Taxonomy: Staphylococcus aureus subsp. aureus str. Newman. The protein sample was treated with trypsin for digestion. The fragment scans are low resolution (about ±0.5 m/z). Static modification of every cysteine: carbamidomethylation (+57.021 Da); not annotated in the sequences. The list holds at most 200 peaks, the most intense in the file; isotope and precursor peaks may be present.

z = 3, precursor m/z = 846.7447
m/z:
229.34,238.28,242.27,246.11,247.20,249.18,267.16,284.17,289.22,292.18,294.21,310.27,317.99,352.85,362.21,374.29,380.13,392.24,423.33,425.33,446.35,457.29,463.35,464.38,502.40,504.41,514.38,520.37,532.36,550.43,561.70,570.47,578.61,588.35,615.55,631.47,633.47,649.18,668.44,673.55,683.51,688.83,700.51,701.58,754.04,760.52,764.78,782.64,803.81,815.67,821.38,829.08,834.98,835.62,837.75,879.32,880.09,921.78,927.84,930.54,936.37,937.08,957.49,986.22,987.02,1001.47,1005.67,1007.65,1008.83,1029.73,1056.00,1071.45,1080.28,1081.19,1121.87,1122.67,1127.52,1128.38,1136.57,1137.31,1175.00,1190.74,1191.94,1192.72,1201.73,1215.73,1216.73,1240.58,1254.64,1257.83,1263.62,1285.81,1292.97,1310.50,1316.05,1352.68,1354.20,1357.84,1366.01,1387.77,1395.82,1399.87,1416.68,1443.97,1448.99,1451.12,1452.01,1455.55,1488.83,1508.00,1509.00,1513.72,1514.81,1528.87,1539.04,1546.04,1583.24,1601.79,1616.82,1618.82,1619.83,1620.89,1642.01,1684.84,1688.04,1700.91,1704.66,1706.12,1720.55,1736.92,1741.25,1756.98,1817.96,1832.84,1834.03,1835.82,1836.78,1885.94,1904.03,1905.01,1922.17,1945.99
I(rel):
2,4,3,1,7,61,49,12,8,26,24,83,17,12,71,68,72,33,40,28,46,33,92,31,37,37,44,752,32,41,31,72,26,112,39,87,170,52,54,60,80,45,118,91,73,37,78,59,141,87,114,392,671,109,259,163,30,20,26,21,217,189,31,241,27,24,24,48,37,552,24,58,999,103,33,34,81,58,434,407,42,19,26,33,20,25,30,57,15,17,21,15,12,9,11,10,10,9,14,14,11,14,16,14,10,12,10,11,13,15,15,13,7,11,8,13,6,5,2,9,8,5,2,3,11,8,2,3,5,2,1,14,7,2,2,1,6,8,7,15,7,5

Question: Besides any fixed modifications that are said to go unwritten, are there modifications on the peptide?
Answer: Yes. On the peptide: a heavy SILAC label on K17 and a heavy SILAC label on K22.

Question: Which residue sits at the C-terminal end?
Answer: Lysine (K).

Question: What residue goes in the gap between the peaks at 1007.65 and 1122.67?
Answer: Taking the difference yields 115.02, in agreement with aspartate (D), residue mass 115.03.

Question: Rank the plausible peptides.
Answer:
1. EHLTSVDDIENYDSTDK[Label:13C(6)15N(2)]QLATK[Label:13C(6)15N(2)] (99%)

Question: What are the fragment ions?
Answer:
1080.28: y19^2
1029.73: y18^2
1136.57: y20^2
986.22: y17^2 or b17^2
936.37: y16^2
879.32: b8-H2O or y15^2
803.81: y21^3
700.51: y12^2 or b18^3
821.38: y14^2
463.35: b4-H2O
310.27: y3-NH3
1127.52: y20-H2O^2
764.78: y13^2
570.47: b10^2
380.13: b3
362.21: b3-H2O
249.18: b2-H2O
267.16: b2
1007.65: y9
1008.83: y9+i
1122.67: y10
1192.72: b21^2
464.38: b4-H2O+i

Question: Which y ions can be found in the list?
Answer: y9, y10, y13, y14, y16, y18, y19, y20 and y21.

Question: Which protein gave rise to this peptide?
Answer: Pyruvate ferredoxin oxidoreductase, beta subunit (porB, A0A0H3KCH0), residues 213 to 234.

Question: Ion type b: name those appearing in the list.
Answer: b2, b3, b10 and b21.

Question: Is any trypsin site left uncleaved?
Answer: None.